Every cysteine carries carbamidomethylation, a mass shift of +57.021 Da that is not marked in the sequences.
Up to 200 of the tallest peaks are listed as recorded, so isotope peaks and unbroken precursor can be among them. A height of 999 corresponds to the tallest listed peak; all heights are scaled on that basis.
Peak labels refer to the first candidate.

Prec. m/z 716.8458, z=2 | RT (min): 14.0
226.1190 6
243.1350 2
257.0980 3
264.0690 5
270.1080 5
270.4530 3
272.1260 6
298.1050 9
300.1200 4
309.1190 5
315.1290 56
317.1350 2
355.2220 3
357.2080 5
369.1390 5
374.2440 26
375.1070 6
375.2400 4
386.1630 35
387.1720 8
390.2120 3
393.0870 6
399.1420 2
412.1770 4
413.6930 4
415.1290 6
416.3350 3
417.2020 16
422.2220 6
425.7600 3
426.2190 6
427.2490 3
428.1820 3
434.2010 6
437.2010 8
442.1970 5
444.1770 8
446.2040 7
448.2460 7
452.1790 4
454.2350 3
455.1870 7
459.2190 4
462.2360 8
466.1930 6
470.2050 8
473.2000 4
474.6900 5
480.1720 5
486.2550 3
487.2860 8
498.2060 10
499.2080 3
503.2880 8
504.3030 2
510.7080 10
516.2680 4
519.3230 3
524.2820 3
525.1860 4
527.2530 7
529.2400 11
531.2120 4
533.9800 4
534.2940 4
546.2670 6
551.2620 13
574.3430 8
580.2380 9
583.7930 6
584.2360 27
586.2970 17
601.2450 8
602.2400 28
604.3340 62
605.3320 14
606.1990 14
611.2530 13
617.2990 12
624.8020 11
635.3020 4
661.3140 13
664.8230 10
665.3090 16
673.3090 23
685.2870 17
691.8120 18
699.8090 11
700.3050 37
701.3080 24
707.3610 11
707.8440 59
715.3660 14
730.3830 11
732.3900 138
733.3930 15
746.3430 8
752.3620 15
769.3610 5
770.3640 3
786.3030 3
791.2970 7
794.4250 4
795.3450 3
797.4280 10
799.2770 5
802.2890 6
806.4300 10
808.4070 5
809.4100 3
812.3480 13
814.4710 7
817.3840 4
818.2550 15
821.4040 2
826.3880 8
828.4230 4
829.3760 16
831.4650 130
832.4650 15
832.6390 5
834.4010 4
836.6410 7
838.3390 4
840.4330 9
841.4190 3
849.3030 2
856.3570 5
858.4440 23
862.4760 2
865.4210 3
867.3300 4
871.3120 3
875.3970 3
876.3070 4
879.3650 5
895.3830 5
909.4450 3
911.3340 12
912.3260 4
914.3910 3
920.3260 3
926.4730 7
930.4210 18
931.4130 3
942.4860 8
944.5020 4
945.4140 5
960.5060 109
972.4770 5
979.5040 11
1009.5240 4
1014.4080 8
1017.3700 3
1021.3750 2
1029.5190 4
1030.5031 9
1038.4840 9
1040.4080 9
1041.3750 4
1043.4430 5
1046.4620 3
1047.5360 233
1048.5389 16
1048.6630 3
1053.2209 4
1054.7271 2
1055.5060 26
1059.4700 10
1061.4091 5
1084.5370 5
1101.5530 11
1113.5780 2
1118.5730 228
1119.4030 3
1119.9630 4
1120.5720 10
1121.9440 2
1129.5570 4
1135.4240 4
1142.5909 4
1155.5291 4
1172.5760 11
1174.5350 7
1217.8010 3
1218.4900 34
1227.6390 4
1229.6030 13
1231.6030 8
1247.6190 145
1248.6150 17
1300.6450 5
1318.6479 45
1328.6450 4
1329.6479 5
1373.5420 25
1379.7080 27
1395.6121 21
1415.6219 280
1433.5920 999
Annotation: y3 +LNK (374.2440), y4 +E (503.2880), y5 +T (604.3340), y6 +Q (732.3900), y7 +V (831.4650), y8 +E (960.5060), y9 +S (1047.5360), y9^2 (524.2820), y10 +A (1118.5730), y11 +E (1247.6190), y12 +A (1318.6479), b3 +NAE (315.1290), b4 +A (386.1630), b5 +S (473.2000), b6 +E (602.2400), b8 +VQ (829.3760), b9 +T (930.4210), b10 +E (1059.4700), y3-NH3 (357.2080), y4-NH3 (486.2550), y8-H2O (942.4860), y9-H2O (1029.5190), y9-NH3 (1030.5031), y10-NH3 (1101.5530), y11-H2O (1229.6030), y12-H2O (1300.6450), b3-NH3 (298.1050), b4-NH3 (369.1390), b5-H2O (455.1870), b6-H2O (584.2360), b8-NH3 (812.3480), b11-NH3 (1155.5291), parent-H2O^2 (707.8440), internal EL (243.1350), internal AEA (272.1260), y5+i (605.3320), y6+i (733.3930), y7+i (832.4650), y9+i (1048.5389), y11+i (1248.6150)
Peptide call: NAEASEVQTELNK 99%
Explained intensity: 39%
Neutral mass: 1431.677 Da
Residues the ladder does not order: L11-K13

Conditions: The sample comes from Phytophthora nicotianae. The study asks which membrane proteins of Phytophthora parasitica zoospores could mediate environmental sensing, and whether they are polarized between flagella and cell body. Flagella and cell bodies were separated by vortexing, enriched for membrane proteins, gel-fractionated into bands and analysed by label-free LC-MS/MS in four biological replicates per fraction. Sample conditions: material: zoospore cell body membrane fraction; time: zoospore stage; medium: V8 liquid medium, then 2% water agar for 7 days, zoospores released in water; extract: membrane-enriched (Mem-PER), SDS-PAGE gel band in-gel tryptic digest. Digest: trypsin. The mass spectrometer was timsTOF Pro.